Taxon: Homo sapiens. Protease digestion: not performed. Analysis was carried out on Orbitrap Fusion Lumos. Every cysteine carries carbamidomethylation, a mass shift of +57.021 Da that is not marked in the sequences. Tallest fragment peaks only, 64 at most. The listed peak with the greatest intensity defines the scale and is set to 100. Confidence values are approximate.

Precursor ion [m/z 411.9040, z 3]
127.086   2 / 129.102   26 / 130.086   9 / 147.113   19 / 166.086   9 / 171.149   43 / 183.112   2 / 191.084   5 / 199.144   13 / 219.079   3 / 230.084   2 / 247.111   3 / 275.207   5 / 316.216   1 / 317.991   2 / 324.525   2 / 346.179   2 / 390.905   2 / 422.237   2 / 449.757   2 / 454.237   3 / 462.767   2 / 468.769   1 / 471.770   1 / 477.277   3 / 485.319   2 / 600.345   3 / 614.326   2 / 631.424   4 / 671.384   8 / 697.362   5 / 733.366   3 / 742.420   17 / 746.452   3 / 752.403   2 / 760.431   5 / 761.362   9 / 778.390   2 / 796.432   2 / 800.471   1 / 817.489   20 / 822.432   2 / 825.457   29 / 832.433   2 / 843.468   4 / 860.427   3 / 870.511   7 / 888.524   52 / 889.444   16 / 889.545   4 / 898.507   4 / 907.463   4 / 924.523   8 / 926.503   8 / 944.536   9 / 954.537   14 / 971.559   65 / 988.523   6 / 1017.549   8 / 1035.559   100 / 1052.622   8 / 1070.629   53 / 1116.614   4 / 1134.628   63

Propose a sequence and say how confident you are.
VVM[Oxidation]AADRSLKK (near certain, 99%)

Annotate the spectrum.
129.102 (y1-H2O+); 130.086 (y1-NH3+); 147.113 (y1+); 171.149 (a2+); 191.084 (int. M[Oxidation]A-CO); 199.144 (b2+); 219.079 (int. M[Oxidation]A); 247.111 (int. VM[Oxidation]); 275.207 (y2+); 316.216 (y5++); 346.179 (b3+); 485.319 (int. RSLK); 631.424 (y5+); 746.452 (y6+); 817.489 (y7+); 870.511 (y8-H2O+); 888.524 (y8+); 971.559 (y9-CH4SO+); 1017.549 (y9-H2O+); 1035.559 (y9+); 1070.629 (y10-CH4SO+); 1116.614 (y10-H2O+); 1134.628 (y10+)

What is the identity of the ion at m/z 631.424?
m/z 631.424 is identified as y5+, representing the last 5 residues (RSLKK), charge 1+.

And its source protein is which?
Testis-specific Y-encoded-like protein 1 (TSPYL1, Q9H0U9), residues 113 to 123.

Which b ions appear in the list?
b2 and b3.